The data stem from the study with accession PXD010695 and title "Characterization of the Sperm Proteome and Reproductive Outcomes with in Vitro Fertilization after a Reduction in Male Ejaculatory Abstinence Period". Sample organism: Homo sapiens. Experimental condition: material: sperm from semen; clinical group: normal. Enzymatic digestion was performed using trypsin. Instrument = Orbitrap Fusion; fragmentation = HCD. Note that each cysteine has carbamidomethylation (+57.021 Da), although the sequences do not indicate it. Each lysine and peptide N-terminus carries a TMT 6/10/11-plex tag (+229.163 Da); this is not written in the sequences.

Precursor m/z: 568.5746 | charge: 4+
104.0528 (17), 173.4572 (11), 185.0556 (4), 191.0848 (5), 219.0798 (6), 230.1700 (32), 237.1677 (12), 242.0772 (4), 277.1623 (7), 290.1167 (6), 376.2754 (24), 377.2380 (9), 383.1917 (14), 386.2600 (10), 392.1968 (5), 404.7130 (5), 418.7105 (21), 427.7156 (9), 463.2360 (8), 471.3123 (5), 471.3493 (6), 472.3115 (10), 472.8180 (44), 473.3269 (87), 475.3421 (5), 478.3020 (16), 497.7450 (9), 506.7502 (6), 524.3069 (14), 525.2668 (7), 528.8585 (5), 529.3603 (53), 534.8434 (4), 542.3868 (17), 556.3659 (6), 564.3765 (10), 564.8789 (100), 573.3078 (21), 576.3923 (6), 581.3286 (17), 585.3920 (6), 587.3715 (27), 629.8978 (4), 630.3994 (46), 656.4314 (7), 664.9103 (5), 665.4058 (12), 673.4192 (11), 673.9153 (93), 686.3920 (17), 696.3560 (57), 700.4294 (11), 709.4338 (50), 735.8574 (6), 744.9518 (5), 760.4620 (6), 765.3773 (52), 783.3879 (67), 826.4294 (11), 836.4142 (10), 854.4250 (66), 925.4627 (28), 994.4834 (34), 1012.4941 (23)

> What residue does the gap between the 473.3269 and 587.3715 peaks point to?
Delta = 114.0446; match: asparagine (N) (residue mass 114.0429).

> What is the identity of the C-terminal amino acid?
Lysine (K)

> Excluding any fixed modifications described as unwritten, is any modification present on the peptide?
Negative.

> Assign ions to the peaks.
| m/z | ion |
|---|---|
| 104.05 | imm(M) |
| 191.08 | internal-SM-CO |
| 219.08 | internal-SM |
| 230.17 | cleaved tag |
| 237.17 | y2^2 |
| 290.12 | internal-ASM |
| 376.28 | y1 |
| 377.24 | b1 |
| 471.35 | internal-IK |
| 472.31 | internal-KN |
| 472.82 | y4^2 |
| 473.33 | y2 |
| 524.31 | b2 |
| 529.36 | y5^2 |
| 542.39 | internal-AIK |
| 556.37 | y6-NH3^2 |
| 564.88 | y6^2 |
| 581.33 | b3 |
| 585.39 | internal-IKN |
| 587.37 | y3 |
| 630.40 | y7^2 |
| 656.43 | internal-AIKN |
| 664.91 | y8-H2O^2 |
| 665.41 | y8-NH3^2 |
| 673.92 | y8^2 |
| 696.36 | b4 |
| 700.43 | y9-H2O^2 |
| 709.43 | y9^2 |
| 744.95 | y10^2 |
| 765.38 | b5-H2O |
| 783.39 | b5 |
| 826.43 | a6 |
| 836.41 | b6-H2O |
| 854.43 | b6 |
| 925.46 | b7 |
| 994.48 | b8-H2O |
| 1012.49 | b8 |

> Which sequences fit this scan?
#1 FFGDSAASMAIKNPK: 0.99

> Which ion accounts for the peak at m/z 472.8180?
m/z 472.8180 is due to y4^2, that is, the last 4 residues (KNPK), charge 2+.

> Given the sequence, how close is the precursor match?
We calculate m/z 568.5748, so the error is -0.4 ppm.

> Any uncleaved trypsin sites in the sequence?
Yes; the enzyme missed 1, after K12.